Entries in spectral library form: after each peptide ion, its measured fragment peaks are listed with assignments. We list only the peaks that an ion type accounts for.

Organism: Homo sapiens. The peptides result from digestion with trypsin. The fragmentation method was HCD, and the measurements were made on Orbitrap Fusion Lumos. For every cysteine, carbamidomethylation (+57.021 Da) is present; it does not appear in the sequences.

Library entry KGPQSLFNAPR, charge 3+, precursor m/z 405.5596
```
(120.08 953) "imm(F)"
(158.09 80) "y1-NH3"
(173.13 54) "int. SL-CO"
(175.12 285) "y1"
(201.12 54) "int. SL"
(226.12 98) "int. PQ"
(255.15 236) "y2-NH3"
(262.12 54) "int. FN"
(272.17 266) "y2"
(326.18 51) "y3-NH3"
(343.21 291) "y3"
(370.17 70) "int. GPQS"
(394.21 55) "b4-NH3"
(411.23 59) "b4"
(440.23 193) "y4-NH3"
(457.25 999) "y4"
(480.26 254) "b5-H2O"
(498.27 385) "b5"
(583.35 110) "a6"
(587.29 184) "y5-NH3"
(593.34 137) "b6-H2O"
(594.33 57) "b6-NH3"
(604.32 726) "y5"
(611.35 432) "b6"
(758.42 83) "b7"
```
Posterior probability: 0.99

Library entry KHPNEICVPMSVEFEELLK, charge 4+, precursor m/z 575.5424
```
(201.11 106) "int. PM-CO"
(227.18 96) "int. LL"
(229.10 111) "int. PM"
(260.20 143) "y2"
(298.12 444) "int. PMS-H2O"
(316.13 169) "int. PMS"
(373.28 141) "y3"
(406.16 105) "int. EFE"
(440.21 149) "b7++"
(489.74 477) "b8++"
(502.32 193) "y4"
(519.25 111) "int. FEEL"
(538.27 285) "b9++"
(603.79 185) "b10++"
(606.30 93) "b5"
(631.37 303) "y5"
(638.30 331) "b11-H2O++"
(647.31 299) "b11++"
(661.34 76) "y11++"
(687.84 131) "b12-H2O++"
(713.33 96) "int. PNEICV"
(761.41 122) "y6-NH3"
(778.43 999) "y6"
(879.41 134) "b7"
(889.47 216) "y7-H2O"
(907.48 952) "y7"
(961.45 80) "b8-NH3"
(978.48 843) "b8"
(1006.54 110) "y8"
(1093.58 250) "y9"
```
Posterior probability: 0.99

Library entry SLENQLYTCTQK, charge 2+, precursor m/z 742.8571
```
(136.08 46) "imm(Y)"
(147.11 50) "y1"
(173.13 418) "a2"
(201.12 300) "b2"
(226.08 57) "int. EN-H2O"
(243.11 77) "int. NQ"
(244.09 44) "int. EN"
(275.17 41) "y2"
(330.17 90) "b3"
(354.14 97) "int. ENQ-H2O"
(372.15 45) "int. ENQ"
(376.22 94) "y3"
(444.21 81) "b4"
(536.25 199) "y4"
(555.24 86) "b5-NH3"
(572.27 86) "b5"
(637.30 489) "y5"
(668.32 53) "b6-NH3"
(685.35 65) "b6"
(782.35 58) "y6-H2O"
(800.36 999) "y6"
(913.45 693) "y7"
(1024.48 121) "y8-NH3"
(1041.50 204) "y8"
(1138.52 91) "y9-NH3"
(1155.55 420) "y9"
(1266.58 54) "y10-H2O"
(1267.56 91) "y10-NH3"
(1284.59 294) "y10"
```
Posterior probability: 0.99

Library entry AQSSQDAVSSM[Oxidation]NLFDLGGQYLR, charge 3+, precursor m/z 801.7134
```
(175.12 151) "y1"
(200.10 106) "b2"
(228.13 120) "int. NL"
(436.15 115) "int. SSM[Oxidation]N"
(451.27 100) "y3"
(636.34 149) "y5"
(671.27 106) "b7-NH3"
(688.29 96) "b7"
(693.37 787) "y6"
(787.36 219) "b8"
(806.45 285) "y7"
(921.48 697) "y8"
(1068.55 999) "y9"
(1181.63 108) "y10"
```
Posterior probability: 0.99

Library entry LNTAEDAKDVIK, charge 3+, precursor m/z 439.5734
```
(129.10 761) "y1-H2O"
(130.09 404) "y1-NH3"
(147.11 823) "y1"
(211.11 296) "b2-NH3"
(228.13 374) "b2"
(315.17 999) "int. DAK"
(474.29 368) "y4"
(494.77 414) "y9++"
(545.29 485) "y10++"
(593.80 811) "y11-NH3++"
(602.31 343) "y11++"
(788.45 591) "y7"
(917.49 658) "y8"
(988.53 437) "y9"
```
Posterior probability: 0.99

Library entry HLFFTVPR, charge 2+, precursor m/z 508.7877
```
(110.07 743) "imm(H)"
(120.08 699) "imm(F)"
(223.16 861) "a2"
(251.15 999) "b2"
(255.15 274) "y2-NH3"
(272.17 158) "y2"
(380.21 231) "b3-H2O"
(619.36 289) "y5"
(766.43 970) "y6"
(879.51 145) "y7"
```
Posterior probability: 0.99